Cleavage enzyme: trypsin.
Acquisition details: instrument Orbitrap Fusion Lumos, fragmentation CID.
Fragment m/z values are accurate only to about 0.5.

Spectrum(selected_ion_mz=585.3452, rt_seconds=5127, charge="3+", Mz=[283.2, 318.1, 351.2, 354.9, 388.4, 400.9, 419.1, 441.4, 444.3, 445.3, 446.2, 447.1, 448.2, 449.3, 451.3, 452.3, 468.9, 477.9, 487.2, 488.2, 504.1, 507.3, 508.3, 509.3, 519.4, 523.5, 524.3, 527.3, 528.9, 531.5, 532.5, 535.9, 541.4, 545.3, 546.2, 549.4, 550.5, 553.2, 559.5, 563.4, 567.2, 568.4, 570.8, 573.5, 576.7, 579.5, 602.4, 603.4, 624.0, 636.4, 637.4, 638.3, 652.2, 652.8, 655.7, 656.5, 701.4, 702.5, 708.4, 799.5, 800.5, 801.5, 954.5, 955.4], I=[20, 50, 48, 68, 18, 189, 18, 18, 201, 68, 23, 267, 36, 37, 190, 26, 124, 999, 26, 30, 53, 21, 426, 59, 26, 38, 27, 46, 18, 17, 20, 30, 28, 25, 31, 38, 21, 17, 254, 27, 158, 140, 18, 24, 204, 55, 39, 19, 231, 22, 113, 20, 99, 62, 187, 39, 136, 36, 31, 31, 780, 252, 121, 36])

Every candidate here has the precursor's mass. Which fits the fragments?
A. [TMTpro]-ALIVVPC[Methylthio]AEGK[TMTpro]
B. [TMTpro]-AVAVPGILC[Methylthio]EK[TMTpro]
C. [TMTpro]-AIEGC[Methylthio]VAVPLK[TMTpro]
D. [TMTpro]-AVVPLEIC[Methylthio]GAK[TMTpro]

Select A ([TMTpro]-ALIVVPC[Methylthio]AEGK[TMTpro]). b and y ions matched: 12 for A, 5 for B, 2 for C and 2 for D.

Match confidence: 0.99
Ion assignments: b5^2 400.9, b6^2 449.3, y1 451.3, y1+i 452.3, y6-H2O^2 468.9, y6^2 477.9, y2 508.3, y2+i 509.3, y7^2 527.3, b8^2 559.5, y8^2 576.7, b3 602.4, b3+i 603.4, b9^2 624.0, y3 637.4, y3+i 638.3, b10^2 652.2, b4 701.4, b4+i 702.5, y4 708.4, b5 800.5, b5+i 801.5, y6 954.5, y6+i 955.4